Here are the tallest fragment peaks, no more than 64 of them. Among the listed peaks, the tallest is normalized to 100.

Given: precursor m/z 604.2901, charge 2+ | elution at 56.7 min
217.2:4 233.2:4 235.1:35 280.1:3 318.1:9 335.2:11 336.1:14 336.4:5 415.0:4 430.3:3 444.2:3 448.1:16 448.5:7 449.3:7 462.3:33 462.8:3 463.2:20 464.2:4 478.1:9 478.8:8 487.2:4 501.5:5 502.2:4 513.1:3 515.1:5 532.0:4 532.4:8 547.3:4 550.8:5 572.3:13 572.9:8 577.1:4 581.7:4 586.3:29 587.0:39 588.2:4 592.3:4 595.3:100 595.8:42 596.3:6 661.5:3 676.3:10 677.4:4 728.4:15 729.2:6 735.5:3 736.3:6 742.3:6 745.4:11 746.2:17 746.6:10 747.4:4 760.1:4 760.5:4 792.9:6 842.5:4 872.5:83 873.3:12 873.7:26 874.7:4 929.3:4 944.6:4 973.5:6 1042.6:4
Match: M(ox)STPVEVLC(cam)R
ID confidence: secure, 99%
Competing matches: none found
Modifications: oxidation on M1 and carbamidomethylation on C9 | Precursor mass error: -6.6 ppm | Share of listed intensity explained: 43% | Bond coverage: 6 of 9 | Protein: non-specific serine/threonine protein kinase (AB1Y20_011094, A0AB34ILM8) | Protein positions: 236-245 | Precursor neutral mass: 1206.566 Da
Peaks accounted for:
217.2 4 n/a
233.2 4 n/a
235.1 35 b2
280.1 3 n/a
318.1 9 b3-H2O or y2-NH3
335.2 11 y2
336.1 14 b3
336.4 5 n/a
415.0 4 n/a
430.3 3 y3-H2O
444.2 3 n/a
448.1 16 y3
448.5 7 n/a
449.3 7 n/a
462.3 33 n/a
462.8 3 n/a
463.2 20 n/a
464.2 4 n/a
478.1 9 n/a
478.8 8 n/a
487.2 4 n/a
501.5 5 n/a
502.2 4 n/a
513.1 3 n/a
515.1 5 n/a
532.0 4 n/a
532.4 8 b5
547.3 4 y4
550.8 5 n/a
572.3 13 n/a
572.9 8 n/a
577.1 4 n/a
581.7 4 n/a
586.3 29 n/a
587.0 39 n/a
588.2 4 n/a
592.3 4 n/a
595.3 100 prec-H2O++
595.8 42 n/a
596.3 6 n/a
661.5 3 b6
676.3 10 y5
677.4 4 y5 13C
728.4 15 n/a
729.2 6 n/a
735.5 3 n/a
736.3 6 n/a
742.3 6 b7-H2O
745.4 11 n/a
746.2 17 n/a
746.6 10 n/a
747.4 4 n/a
760.1 4 n/a
760.5 4 b7
792.9 6 n/a
842.5 4 n/a
872.5 83 y7
873.3 12 n/a
873.7 26 n/a
874.7 4 n/a
929.3 4 n/a
944.6 4 n/a
973.5 6 y8
1042.6 4 y9-H2O

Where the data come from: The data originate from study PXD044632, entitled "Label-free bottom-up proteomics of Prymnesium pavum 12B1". organism=Prymnesium parvum. Recorded for this sample: strain: 12B1; material: lyophilized cell pellet; extract: tryptic peptides (urea/SDS lysate). Digestion: trypsin. MS/MS on Orbitrap Fusion, fragmentation by CID. Fragments were measured at unit resolution, so match them within 0.5 m/z.